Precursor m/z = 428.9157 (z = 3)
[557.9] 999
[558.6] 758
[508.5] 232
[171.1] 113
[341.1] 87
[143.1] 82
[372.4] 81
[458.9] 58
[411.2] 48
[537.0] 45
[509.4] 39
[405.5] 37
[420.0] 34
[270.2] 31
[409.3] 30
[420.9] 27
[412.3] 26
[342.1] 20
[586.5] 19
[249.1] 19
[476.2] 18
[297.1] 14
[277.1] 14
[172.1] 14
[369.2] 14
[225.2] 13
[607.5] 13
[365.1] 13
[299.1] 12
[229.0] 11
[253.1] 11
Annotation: 557.9 = y9^2; 508.5 = y8^2; 171.1 = b2; 341.1 = b7^2; 143.1 = a2; 372.4 = y9^3; 458.9 = y7^2; 270.2 = b3; 409.3 = y6^2
Ranking:
1. AVVVVVNKWDR (confidence 99%)
Molecular formula: C59H97N17O15
Monoisotopic mass: 1283.7350 Da
Mass error: -7.6 ppm
Share of listed intensity explained: 58%
Bonds covered: 5 of 10
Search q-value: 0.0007
From protein: GTPase Der (CHLRE_16g658450v5, A0A2K3CTD6)
Observed mass: 1283.725 Da

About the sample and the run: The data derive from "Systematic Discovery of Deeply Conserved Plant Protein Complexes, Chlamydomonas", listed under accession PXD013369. Organism(s): Chlamydomonas reinhardtii. Protease for the digest: trypsin. Fragment masses are of low resolution, good to about 0.5 m/z.